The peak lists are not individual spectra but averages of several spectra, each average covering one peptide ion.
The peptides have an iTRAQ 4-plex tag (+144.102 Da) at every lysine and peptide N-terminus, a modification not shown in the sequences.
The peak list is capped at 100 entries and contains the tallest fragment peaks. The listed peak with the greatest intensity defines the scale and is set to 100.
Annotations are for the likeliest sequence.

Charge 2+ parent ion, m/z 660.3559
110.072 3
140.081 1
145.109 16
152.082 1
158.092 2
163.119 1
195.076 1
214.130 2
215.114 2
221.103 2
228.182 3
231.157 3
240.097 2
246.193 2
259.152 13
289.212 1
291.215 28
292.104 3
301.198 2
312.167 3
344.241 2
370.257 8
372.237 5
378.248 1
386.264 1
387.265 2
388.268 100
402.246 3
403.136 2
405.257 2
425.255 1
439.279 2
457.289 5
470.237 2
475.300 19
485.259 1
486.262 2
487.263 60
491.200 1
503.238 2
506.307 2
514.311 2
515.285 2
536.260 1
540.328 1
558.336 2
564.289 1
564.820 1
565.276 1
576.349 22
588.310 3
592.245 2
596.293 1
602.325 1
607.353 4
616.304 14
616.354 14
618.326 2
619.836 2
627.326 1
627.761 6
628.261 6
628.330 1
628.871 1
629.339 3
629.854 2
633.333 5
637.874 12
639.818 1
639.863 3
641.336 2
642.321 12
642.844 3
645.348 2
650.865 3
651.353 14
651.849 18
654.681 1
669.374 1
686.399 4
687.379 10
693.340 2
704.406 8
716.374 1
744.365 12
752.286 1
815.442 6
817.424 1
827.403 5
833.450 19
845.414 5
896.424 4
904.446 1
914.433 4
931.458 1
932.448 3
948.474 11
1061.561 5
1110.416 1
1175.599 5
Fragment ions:
cleaved tag: 145.109
a1: 231.157
b1: 259.152
y1: 291.215
a2: 344.241
y2-H2O: 370.257
b2: 372.237
y2: 388.268
y3-H2O: 457.289
b3-NH3: 470.237
y3: 475.300
b3: 487.263
y4-H2O: 558.336
y4: 576.349
a4: 588.310
b4: 616.304
p-H2O 2+: 651.353
p-NH3 2+: 651.849
y5-H2O: 686.399
y5-NH3: 687.379
y5: 704.406
a5: 716.374
b5: 744.365
y6-H2O: 815.442
a6: 817.424
b6-H2O: 827.403
y6: 833.450
b6: 845.414
a7: 904.446
b7-H2O: 914.433
y7-NH3: 931.458
b7: 932.448
y7: 948.474
y8: 1061.561
Plausible peptides:
- NIDEQTSPK | very high
Mods: only the fixed ones
Chemical formula: C50[13C]6H94N14[15N]2O20
Calculated mass: 1318.6972 Da
Matched intensity: 72%
Backbone bonds with an ion: 8 of 8
Residues the ladder does not order: none

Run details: The origin of the sample is Plasmodium falciparum. MS2 fragmentation method: HCD.